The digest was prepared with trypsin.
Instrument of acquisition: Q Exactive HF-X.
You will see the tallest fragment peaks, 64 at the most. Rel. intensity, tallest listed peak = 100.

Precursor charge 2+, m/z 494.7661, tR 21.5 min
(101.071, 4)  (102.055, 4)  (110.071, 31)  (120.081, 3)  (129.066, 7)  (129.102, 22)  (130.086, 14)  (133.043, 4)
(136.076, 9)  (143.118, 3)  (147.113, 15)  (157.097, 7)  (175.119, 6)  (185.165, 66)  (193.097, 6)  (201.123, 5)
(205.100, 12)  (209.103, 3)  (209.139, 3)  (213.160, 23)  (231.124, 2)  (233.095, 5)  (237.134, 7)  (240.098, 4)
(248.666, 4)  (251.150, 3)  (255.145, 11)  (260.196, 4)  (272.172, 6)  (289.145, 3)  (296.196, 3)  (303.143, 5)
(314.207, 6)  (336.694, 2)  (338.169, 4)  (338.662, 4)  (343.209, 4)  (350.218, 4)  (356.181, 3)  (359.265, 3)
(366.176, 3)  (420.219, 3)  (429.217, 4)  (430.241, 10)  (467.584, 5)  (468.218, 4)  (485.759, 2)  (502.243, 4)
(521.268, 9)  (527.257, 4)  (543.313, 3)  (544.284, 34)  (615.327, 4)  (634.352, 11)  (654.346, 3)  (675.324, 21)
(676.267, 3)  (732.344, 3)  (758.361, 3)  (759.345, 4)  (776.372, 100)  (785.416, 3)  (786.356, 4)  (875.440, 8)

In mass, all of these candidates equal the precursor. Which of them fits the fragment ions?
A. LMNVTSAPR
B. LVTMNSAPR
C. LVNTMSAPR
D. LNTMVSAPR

It's B: LVTMNSAPR. Ion matches (b and y): 5 for A, 11 for B, 7 for C and 5 for D.

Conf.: high, 99%
Peaks accounted for:
m/z 776.372: y7
m/z 185.165: a2
m/z 544.284: y5
m/z 213.160: b2
m/z 675.324: y6
m/z 205.100: TM-CO internal
m/z 255.145: y2-NH3
m/z 430.241: y4
m/z 875.440: y8
m/z 272.172: y2
m/z 175.119: y1
m/z 314.207: b3
m/z 201.123: VT internal
m/z 233.095: TM internal
m/z 429.217: y8-H2O 2+
m/z 338.169: y6 2+
m/z 527.257: y5-NH3
m/z 343.209: y3
m/z 759.345: y7-NH3
m/z 758.361: y7-H2O
m/z 296.196: b3-H2O
m/z 485.759: prec-H2O 2+